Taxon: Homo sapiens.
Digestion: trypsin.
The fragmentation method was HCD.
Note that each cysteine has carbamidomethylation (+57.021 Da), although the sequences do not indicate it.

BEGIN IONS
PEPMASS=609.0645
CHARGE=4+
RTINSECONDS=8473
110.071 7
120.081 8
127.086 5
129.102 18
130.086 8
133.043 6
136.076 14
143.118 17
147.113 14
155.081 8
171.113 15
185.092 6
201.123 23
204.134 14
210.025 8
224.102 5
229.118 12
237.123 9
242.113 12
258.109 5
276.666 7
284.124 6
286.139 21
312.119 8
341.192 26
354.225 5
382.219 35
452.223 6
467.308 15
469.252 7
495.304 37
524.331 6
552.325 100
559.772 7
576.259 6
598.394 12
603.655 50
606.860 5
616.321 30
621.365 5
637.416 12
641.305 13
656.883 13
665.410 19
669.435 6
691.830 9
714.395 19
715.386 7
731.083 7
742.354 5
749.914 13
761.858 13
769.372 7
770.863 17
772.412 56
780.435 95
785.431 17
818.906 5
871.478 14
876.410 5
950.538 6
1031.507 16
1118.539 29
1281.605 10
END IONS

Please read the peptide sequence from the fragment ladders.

Precursor: m/z 609.0645; charge: 4+; neutral mass: 2432.229 Da.

Start at 19.018 (water plus a proton) and follow the y series from the C-terminus:
y1 147.113: +128.095 = K
y2 204.134: +57.021 = G
y3 341.192: +137.058 = H
y4 469.252: +128.060 = Q
y5 616.321: +147.069 = F
y6 715.386: +99.065 = V
y7 772.412: +57.026 = G
y8 871.478: +99.066 = V
y9 1031.507: +160.029 = C(+57.02)
y10 1118.539: +87.032 = S
y11 1281.605: +163.066 = Y
Taking the last y ion from MH+ leaves 1151.63 = an unassigned stretch

b series, N-terminal residue first, counted from a proton (1.007):
b? 382.219: +381.212 = an unassigned stretch
b? 495.304: +113.085 = L/I
b? 552.325: +57.021 = G
b? 665.410: +113.085 = L/I
b? 780.435: +115.025 = D
b? 950.538: +170.103 = possibly A + V, or G + L/I (order not shown)

Joining the ladders at b 950.538 and y 1281.605: 202.10 = tentatively T + T

Result: [381.212]LGLD[170.103][202.10]YSCVGVFQHGK, incomplete where a mass is shown. Read L as L or I.

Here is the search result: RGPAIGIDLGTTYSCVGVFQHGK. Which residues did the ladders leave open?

381.212 = RGPA (calculated 381.212)
170.103 = LG (calculated 170.106)
202.10 = TT (calculated 202.095)
Whole peptide: calculated 2432.227 Da, measured 2432.229.

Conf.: 99%
Peak assignments: 110.07 [imm H] | 120.08 [imm F] | 127.09 [GP-CO internal] | 129.10 [y1-H2O] | 130.09 [y1-NH3] | 133.04 [imm C(cam)] | 136.08 [imm Y] | 143.12 [IG-CO internal] | 147.11 [y1] | 155.08 [GP internal] | 171.11 [IG internal] | 201.12 [ID-CO internal] | 204.13 [y2] | 229.12 [ID internal] | 276.67 [b6²⁺] | 286.14 [GID internal] | 341.19 [y3] | 354.23 [a4] | 382.22 [b4] | 452.22 [y4-NH3] | 467.31 [a5] | 469.25 [y4] | 495.30 [b5] | 524.33 [a6] | 552.33 [b6] | 559.77 [y10²⁺] | 616.32 [y5] | 637.42 [a7] | 641.31 [y11²⁺] | 665.41 [b7] | 691.83 [y12²⁺] | 715.39 [y6] | 742.35 [y13²⁺] | 761.86 [y14-H2O²⁺] | 770.86 [y14²⁺] | 772.41 [y7] | 780.44 [b8] | 871.48 [y8] | 876.41 [y16-NH3²⁺] | 950.54 [b10] | 1031.51 [y9] | 1118.54 [y10] | 1281.61 [y11]